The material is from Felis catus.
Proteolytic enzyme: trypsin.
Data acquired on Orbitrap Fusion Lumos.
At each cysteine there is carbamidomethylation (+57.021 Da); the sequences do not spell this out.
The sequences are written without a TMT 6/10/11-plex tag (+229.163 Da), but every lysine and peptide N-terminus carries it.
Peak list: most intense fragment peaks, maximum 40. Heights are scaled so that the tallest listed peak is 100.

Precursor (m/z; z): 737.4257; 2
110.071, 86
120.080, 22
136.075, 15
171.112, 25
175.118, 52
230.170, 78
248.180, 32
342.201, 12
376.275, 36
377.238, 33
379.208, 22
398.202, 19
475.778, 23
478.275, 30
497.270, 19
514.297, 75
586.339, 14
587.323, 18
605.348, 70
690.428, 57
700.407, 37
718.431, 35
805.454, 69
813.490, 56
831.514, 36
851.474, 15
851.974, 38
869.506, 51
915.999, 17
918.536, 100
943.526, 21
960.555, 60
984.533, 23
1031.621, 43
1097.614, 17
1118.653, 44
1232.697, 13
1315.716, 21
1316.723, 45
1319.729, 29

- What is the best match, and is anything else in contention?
  FLDLLEPLER
ID confidence: 99%

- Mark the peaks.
  175.118 → y1+
514.297 → y4+
869.506 → y7+
984.533 → y8+
1097.614 → y9+
377.238 → b1+
605.348 → b3+
718.431 → b4+
831.514 → b5+
960.555 → b6+
497.270 → y4-NH3+
342.201 → int. LDL
120.080 → Imm-F
230.170 → intact tag